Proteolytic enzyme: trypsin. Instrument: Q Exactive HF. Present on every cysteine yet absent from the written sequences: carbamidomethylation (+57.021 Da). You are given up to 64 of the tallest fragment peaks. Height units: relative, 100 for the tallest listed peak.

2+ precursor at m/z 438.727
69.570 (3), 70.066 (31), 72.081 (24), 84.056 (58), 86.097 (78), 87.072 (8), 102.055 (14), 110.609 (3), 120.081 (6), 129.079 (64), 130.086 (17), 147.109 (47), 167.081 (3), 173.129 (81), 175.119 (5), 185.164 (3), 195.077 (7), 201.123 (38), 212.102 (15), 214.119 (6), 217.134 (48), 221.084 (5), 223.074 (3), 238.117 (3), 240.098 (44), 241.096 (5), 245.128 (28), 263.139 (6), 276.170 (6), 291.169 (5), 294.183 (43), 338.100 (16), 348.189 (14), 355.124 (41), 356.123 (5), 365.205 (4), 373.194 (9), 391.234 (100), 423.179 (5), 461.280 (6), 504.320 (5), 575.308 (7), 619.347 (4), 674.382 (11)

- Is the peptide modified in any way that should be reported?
  No reportable modification.

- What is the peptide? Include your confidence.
  EQDIPFK, confident, 99%

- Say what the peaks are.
    70.066 immonium P
  86.097 immonium L/I
  102.055 a(1)
  120.081 immonium F
  130.086 y(1)-NH3
  217.134 internal PF-CO
  240.098 b(2)-H2O
  245.128 internal PF
  276.170 y(2)-H2O
  294.183 y(2)
  355.124 b(3)-H2O
  365.205 y(6)-H2O(2+)
  391.234 y(3)
  504.320 y(4)
  619.347 y(5)

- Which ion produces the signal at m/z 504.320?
  For m/z 504.320, the assignment is y(4): the last 4 residues (IPFK), charge 1+.

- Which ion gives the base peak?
  The peak at m/z 391.234 is y(3): the last 3 residues (PFK), charge 1+.

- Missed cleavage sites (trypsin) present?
  Zero missed sites.

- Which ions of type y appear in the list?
  y2, y3, y4 and y5.